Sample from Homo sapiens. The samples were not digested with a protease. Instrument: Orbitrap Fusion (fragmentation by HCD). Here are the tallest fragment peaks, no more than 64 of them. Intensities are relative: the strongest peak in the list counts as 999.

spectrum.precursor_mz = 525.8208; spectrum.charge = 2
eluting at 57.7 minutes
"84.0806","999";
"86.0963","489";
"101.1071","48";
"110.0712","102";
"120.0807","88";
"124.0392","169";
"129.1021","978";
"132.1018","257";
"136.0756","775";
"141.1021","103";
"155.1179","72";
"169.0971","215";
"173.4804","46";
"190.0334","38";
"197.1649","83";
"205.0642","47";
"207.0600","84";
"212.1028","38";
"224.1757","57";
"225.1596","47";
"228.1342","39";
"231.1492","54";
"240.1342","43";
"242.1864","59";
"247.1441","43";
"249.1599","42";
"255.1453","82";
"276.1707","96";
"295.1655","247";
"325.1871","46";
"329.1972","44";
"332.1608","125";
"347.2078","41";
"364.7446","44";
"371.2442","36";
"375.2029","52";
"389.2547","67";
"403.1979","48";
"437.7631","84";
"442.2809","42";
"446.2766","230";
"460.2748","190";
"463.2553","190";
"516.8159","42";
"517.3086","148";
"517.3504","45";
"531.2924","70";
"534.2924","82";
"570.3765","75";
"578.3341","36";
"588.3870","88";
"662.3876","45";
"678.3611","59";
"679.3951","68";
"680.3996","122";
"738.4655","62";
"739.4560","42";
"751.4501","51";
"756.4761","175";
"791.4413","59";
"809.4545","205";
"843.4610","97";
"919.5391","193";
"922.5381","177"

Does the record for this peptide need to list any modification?
No, nothing to report.

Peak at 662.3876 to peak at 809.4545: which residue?
A difference of 147.0669 is observed; it matches phenylalanine (F), residue mass 147.0684.

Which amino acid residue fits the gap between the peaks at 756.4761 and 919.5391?
Delta = 163.0630; match: tyrosine (Y) (residue mass 163.0633).

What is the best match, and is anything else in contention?
KLFKAPAYI (prob. 0.99)

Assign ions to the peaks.
- 84.08: immonium K-NH3
- 86.10: immonium L/I
- 101.11: a1+
- 120.08: immonium F
- 132.10: y1+
- 136.08: immonium Y
- 141.10: int(AP-CO)
- 169.10: int(AP)
- 224.18: b2-H2O+
- 225.16: b2-NH3+
- 240.13: int(APA)
- 242.19: b2+
- 276.17: int(FK)
- 295.17: y2+
- 332.16: int(PAY)
- 347.21: int(FKA)
- 371.24: b3-H2O+
- 389.25: b3+
- 403.20: int(APAY)
- 460.27: b8++
- 463.26: y4+
- 516.82: precursor-H2O++
- 517.31: precursor-NH3++
- 517.35: b4+
- 534.29: y5+
- 570.38: b5-H2O+
- 588.39: b5+
- 662.39: y6+
- 738.47: b7-H2O+
- 739.46: b7-NH3+
- 756.48: b7+
- 809.45: y7+
- 919.54: b8+
- 922.54: y8+